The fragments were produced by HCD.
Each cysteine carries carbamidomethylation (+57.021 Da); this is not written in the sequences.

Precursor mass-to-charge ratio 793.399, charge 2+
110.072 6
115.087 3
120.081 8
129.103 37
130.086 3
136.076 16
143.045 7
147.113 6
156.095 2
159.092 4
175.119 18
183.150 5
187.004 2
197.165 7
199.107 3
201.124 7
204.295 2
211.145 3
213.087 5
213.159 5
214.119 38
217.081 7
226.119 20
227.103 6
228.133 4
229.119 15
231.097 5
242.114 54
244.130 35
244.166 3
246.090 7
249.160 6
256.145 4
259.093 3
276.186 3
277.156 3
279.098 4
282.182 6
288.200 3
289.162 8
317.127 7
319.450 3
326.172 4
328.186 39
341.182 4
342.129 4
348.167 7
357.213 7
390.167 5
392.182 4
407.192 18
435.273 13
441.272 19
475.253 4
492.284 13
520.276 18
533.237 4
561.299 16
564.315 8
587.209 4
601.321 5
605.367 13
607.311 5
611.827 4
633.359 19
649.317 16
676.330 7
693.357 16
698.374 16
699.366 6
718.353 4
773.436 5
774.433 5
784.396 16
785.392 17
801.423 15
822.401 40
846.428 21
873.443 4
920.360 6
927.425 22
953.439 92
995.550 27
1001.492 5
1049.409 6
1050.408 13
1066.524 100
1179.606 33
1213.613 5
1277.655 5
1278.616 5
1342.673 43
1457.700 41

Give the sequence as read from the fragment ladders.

Precursor record: m/z 793.399 | charge 2+ | neutral mass 1584.783 Da.

The y series goes from the C-terminus, and its starting value is water plus a proton (19.018):
y1 175.119: +156.101 = R
y2 288.200: +113.081 = L/I
y3 435.273: +147.073 = F
y4 564.315: +129.042 = E
y5 693.357: +129.042 = E
y6 822.401: +129.044 = E
y7 953.439: +131.038 = M
y8 1066.524: +113.085 = L/I
y9 1179.606: +113.082 = L/I
y10 1342.673: +163.067 = Y
y11 1457.700: +115.027 = D
Subtracting the last y ion from MH+: 128.09 = K

b-ion ladder, read starting at the N-terminus, from a single proton (1.007):
b2 244.130: +243.123 = possibly D + K, or R + S
b3 407.192: +163.062 = Y
b4 520.276: +113.084 = L/I
b5 633.359: +113.083 = L/I

With a calculated mass of 1584.786 Da, KDYLLMEEEFIR is the matched peptide. Note that the steps do not separate L from I.

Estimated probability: 99%
Ion assignments:
| m/z | ion |
|---|---|
| 175.119 | y1 |
| 288.200 | y2 |
| 435.273 | y3 |
| 564.315 | y4 |
| 693.357 | y5 |
| 822.401 | y6 |
| 953.439 | y7 |
| 1066.524 | y8 |
| 1179.606 | y9 |
| 1342.673 | y10 |
| 1457.700 | y11 |
| 244.130 | b2 |
| 407.192 | b3 |
| 520.276 | b4 |
| 633.359 | b5 |
| 676.330 | y5-NH3 |
| 226.119 | b2-H2O |
| 227.103 | b2-NH3 |
| 390.167 | b3-NH3 |
| 492.284 | a4 |
| 605.367 | a5 |
| 784.396 | precursor-H2O^2 |
| 231.097 | internal EE-CO |
| 249.160 | internal YL-CO |
| 259.093 | internal EE |
| 277.156 | internal YL |
| 279.098 | internal DY |
| 392.182 | internal DYL |
| 120.081 | immonium F |
| 136.076 | immonium Y |